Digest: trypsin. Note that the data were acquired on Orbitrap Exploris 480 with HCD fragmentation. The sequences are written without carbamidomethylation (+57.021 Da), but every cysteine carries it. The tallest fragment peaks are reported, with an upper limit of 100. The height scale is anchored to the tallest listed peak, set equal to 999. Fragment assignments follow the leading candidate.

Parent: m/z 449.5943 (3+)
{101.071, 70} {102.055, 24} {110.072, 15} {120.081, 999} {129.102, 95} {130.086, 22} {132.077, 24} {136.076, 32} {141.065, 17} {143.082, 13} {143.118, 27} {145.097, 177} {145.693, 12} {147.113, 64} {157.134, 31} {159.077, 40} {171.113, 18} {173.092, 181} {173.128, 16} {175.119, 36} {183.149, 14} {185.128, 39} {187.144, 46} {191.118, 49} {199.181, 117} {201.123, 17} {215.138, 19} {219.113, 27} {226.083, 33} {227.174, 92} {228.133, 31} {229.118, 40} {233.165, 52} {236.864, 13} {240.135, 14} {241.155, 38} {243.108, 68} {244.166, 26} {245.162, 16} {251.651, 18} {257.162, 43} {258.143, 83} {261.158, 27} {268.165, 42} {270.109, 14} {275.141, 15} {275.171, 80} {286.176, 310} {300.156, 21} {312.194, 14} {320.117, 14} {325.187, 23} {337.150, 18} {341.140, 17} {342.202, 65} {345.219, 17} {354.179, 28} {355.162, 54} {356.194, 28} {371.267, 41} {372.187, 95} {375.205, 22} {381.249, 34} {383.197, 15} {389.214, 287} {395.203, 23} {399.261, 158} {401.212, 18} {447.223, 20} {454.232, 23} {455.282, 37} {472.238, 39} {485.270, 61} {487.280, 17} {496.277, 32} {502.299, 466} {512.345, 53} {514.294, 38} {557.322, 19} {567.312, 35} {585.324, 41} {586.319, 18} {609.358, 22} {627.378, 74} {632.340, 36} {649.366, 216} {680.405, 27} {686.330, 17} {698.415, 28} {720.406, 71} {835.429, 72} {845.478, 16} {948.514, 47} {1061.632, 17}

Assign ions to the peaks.
147.113	y1
275.171	y2
389.214	y3
502.299	y4
251.651	y4++
649.366	y5
325.187	y5++
720.406	y6
835.429	y7
948.514	y8
173.092	b2
286.176	b3
399.261	b4
512.345	b5
627.378	b6
698.415	b7
845.478	b8
129.102	y1-H2O
130.086	y1-NH3
257.162	y2-H2O
258.143	y2-NH3
372.187	y3-NH3
485.270	y4-NH3
632.340	y5-NH3
268.165	b3-H2O
381.249	b4-H2O
609.358	b6-H2O
680.405	b7-H2O
145.097	a2
371.267	a4
157.134	int AI-CO
185.128	int AI
191.118	int AF-CO
199.181	int IL-CO
201.123	int LD-CO
219.113	int AF
227.174	int IL
228.133	int LN
229.118	int LD
233.165	int FL-CO
243.108	int NQ
261.158	int FL
300.156	int LDA
342.202	int LLD
356.194	int LNQ
375.205	int FLN
447.223	int LDAF
101.071	imm(Q)
120.081	imm(F)

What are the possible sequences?
TAILLDAFLNQK 0.99

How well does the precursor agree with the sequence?
Computed m/z 449.5941, giving +0.4 ppm error.

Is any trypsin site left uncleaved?
It has none.

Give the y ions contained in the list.
y1, y2, y3, y4, y5, y6, y7 and y8.

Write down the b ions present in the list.
b2, b3, b4, b5, b6, b7 and b8.